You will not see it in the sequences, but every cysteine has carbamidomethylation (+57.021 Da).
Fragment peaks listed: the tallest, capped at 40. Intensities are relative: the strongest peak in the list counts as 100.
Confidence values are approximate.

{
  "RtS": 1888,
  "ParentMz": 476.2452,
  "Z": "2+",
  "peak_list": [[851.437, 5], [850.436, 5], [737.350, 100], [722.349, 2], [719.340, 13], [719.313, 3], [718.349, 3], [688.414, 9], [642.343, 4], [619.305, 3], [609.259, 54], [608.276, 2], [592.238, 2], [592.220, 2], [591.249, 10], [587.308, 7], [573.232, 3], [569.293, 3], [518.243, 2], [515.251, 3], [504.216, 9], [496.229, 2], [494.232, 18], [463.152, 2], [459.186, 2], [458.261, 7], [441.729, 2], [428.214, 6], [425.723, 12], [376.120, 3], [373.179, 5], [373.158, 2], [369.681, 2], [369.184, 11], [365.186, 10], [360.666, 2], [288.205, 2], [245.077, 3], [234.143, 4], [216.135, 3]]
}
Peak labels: 234.143 is y(2) +SK | 365.186 is y(3) +M | 494.232 is y(4) +E | 609.259 is y(5) +D | 737.350 is y(6) +K | 369.184 is y(6)(2+) | 850.436 is y(7) +L | 425.723 is y(7)(2+) | 458.261 is b(4) | 587.308 is b(5) +E | 718.349 is b(6) +M | 216.135 is y(2)-H2O | 591.249 is y(5)-H2O | 592.220 is y(5)-NH3 | 719.340 is y(6)-H2O | 360.666 is y(6)-NH3(2+) | 569.293 is b(5)-H2O | 245.077 is internal-DE | 376.120 is internal-DEM | 463.152 is internal-DEMS | 504.216 is internal-KDEM | 851.437 is y(7) M+1
Proposed peptides:
1. TLKDEMSK: 0.99
Modifications: none | Formula: C39H70N10O15S | Calculated monoisotopic mass: 950.4743 Da | Bond coverage: 6 of 7 | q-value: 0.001 | Order not shown by the fragments: S7-K8

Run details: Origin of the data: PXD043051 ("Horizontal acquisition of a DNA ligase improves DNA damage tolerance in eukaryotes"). Derived from Adineta vaga. The sample: material: whole animal soluble protein extract. Cleavage enzyme: trypsin. Spectra from timsTOF Pro.